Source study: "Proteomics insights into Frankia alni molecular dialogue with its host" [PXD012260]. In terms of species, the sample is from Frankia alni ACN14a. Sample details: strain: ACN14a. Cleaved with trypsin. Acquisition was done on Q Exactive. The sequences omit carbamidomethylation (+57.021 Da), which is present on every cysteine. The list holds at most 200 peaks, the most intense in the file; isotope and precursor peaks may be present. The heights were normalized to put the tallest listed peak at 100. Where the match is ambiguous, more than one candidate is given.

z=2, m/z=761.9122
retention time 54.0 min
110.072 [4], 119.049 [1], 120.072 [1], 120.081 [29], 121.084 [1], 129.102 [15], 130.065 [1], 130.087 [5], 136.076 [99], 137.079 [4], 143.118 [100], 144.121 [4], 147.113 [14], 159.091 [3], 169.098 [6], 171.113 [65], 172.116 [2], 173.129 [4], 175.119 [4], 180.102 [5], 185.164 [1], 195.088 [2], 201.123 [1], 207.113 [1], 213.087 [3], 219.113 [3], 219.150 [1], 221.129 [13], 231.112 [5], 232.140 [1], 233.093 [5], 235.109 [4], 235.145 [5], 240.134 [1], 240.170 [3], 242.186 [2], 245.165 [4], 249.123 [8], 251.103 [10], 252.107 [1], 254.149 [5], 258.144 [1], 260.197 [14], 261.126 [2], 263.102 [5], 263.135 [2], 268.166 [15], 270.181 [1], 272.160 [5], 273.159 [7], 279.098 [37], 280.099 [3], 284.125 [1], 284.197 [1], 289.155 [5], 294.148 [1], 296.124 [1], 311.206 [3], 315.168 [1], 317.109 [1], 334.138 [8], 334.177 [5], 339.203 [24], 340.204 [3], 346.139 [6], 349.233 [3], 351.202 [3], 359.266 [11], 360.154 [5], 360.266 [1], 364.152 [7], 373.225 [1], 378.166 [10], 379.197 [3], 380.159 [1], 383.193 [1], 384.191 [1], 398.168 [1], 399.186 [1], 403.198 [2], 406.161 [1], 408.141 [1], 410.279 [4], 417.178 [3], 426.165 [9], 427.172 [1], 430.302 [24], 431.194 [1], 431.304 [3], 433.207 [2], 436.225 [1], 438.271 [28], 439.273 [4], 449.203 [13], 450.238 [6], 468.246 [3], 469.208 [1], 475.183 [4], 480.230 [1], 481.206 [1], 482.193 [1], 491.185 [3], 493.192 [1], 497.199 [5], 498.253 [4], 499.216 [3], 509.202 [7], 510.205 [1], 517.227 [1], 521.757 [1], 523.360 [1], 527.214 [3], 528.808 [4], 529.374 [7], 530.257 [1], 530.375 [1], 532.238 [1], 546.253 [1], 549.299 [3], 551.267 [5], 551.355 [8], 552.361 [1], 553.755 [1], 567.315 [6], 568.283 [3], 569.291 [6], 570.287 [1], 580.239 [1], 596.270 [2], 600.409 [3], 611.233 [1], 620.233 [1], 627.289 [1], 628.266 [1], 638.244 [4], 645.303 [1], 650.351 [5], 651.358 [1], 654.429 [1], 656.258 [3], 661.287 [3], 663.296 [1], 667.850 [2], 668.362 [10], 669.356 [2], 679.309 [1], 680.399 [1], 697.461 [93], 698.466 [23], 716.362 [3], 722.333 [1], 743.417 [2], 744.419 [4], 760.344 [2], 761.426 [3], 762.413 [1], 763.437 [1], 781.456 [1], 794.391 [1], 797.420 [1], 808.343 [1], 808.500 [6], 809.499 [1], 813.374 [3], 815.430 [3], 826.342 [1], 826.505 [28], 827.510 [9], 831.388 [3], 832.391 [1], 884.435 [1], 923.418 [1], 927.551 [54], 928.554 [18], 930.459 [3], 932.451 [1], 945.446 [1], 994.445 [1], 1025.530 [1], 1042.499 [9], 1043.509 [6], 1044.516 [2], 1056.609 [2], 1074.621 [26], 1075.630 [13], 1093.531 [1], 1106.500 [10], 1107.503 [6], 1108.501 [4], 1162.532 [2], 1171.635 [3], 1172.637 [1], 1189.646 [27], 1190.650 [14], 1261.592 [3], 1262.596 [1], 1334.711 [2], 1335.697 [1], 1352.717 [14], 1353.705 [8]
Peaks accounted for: 147.113 is y1+ +K | 260.197 is y2+ +I | 359.266 is y3+ +V | 430.302 is y4+ +A | 529.374 is y5+ +V | 600.409 is y6+ +A | 697.461 is y7+ +P | 349.233 is y7++ | 826.505 is y8+ +E | 927.551 is y9+ +T | 1074.621 is y10+ +F | 1189.646 is y11+ +D | 1352.717 is y12+ +Y | 171.113 is b2+ +AV | 334.177 is b3+ +Y | 449.203 is b4+ +D | 596.270 is b5+ +F | 923.418 is b8+ +TEP | 994.445 is b9+ +A | 129.102 is y1-H2O+ | 130.087 is y1-NH3+ | 242.186 is y2-H2O+ | 808.500 is y8-H2O+ | 1056.609 is y10-H2O+ | 528.808 is y10-H2O++ | 1171.635 is y11-H2O+ | 1334.711 is y12-H2O+ | 667.850 is y12-H2O++ | 431.194 is b4-H2O+ | 679.309 is b6-H2O+ | 143.118 is a2+ | 169.098 is internal PA | 221.129 is internal FT-CO | 231.112 is internal FT-H2O | 235.109 is internal DF-CO | 249.123 is internal FT | 251.103 is internal YD-CO | 263.102 is internal DF | 268.166 is internal PAV | 270.181 is internal VAV | 279.098 is internal YD | 284.197 is internal AVI | 339.203 is internal PAVA | 346.139 is internal DFT-H2O | 364.152 is internal DFT | 378.166 is internal VYD | 399.186 is internal TEPA | 426.165 is internal YDF | 438.271 is internal PAVAV | 493.192 is internal DFTE | 527.214 is internal YDFT | 551.355 is internal PAVAVI | 120.081 is immonium F | 136.076 is immonium Y | 121.084 is immonium F isotope | 137.079 is immonium Y isotope | 144.121 is a2+ isotope | 172.116 is b2+ isotope | 252.107 is internal YD-CO isotope | 280.099 is internal YD isotope | 340.204 is internal PAVA isotope | 360.266 is y3+ isotope | 427.172 is internal YDF isotope | 431.304 is y4+ isotope | 439.273 is internal PAVAV isotope | 530.375 is y5+ isotope | 552.361 is internal PAVAVI isotope | 698.466 is y7+ isotope | 809.499 is y8-H2O+ isotope | 827.510 is y8+ isotope | 928.554 is y9+ isotope | 1075.630 is y10+ isotope | 1172.637 is y11-H2O+ isotope | 1190.650 is y11+ isotope
Peptide candidates:
1) AVYDFTEPAVAVIK (confidence 0.99)
Monoisotopic mass: 1521.8079 Da | Precursor error: +1.3 ppm | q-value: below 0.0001 | Precursor neutral mass: 1521.810 Da | Order not fixed by the main ion series: A1-V2